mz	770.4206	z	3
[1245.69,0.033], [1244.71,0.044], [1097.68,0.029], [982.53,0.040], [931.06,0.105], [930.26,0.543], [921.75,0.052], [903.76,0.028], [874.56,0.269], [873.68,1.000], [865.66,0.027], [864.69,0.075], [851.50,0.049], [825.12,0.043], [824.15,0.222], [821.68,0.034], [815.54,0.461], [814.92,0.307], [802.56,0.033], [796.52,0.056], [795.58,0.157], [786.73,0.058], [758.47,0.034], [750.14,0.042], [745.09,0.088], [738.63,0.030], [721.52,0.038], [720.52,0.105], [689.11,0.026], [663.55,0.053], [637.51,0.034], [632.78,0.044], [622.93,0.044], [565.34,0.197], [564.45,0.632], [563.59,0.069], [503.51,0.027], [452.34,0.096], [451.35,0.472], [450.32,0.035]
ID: (+304.21)-VVSNFMDFDETGVLK(+304.21), very high, 99%
Formula: C92[13C]14H167N19[15N]4O31S | Precursor error: +5.6 ppm | Share of listed intensity explained: 73% | Backbone bonds with an ion: 10 of 14 | Protein match: Cytosolic 5'-nucleotidase 3A (NT5C3A, Q9H0P0) | Position in protein: 226-240 | Neutral mass: 2308.240 Da
Fragment assignments: 451.35 (y1), 452.34 (y1 13C), 503.51 (b2), 564.45 (y2), 565.34 (y2 13C), 622.93 (b8++), 663.55 (y3), 720.52 (y4), 721.52 (y4 13C), 745.09 (b10++), 795.58 (b11++), 814.92 (b12-H2O++), 821.68 (y5), 824.15 (b12++), 851.50 (b5), 873.68 (b13++), 930.26 (b14++), 982.53 (b6), 1097.68 (b7), 1244.71 (b8), 1245.69 (b8 13C)

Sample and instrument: Species of origin: Homo sapiens. The sample: strain: Ramos; material: cells. The protease used was trypsin. The spectra were recorded with CID fragmentation. The fragment scans are low resolution (about ±0.5 m/z).